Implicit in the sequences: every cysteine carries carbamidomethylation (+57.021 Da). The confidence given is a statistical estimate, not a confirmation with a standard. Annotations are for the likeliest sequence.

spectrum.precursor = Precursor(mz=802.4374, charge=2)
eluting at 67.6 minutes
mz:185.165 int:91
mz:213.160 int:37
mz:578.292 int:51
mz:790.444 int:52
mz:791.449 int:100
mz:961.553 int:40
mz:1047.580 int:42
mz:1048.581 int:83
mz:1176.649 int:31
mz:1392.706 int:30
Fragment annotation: a2 at 185.165, y7 at 790.444, y5 at 578.292, y10 at 1047.580, b2 at 213.160
Sequence: VLTDGASGILVSQTSR
Certainty: good, 90%
PTMs: none
Calculated mass: 1602.8577 Da
Precursor error: +1.6 ppm
Intensity explained: 49%
Cleavages seen: 4 of 15
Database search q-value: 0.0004
Measured neutral mass: 1602.860 Da
Order not fixed by the main ion series: V1-L2, T3-A6, S7-I9, L10-V11, S12-R16

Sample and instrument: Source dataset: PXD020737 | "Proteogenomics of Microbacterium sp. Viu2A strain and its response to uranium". The sample was taken from Microbacterium sp. The peptides come from proteins digested with trypsin. Measured on Q Exactive HF.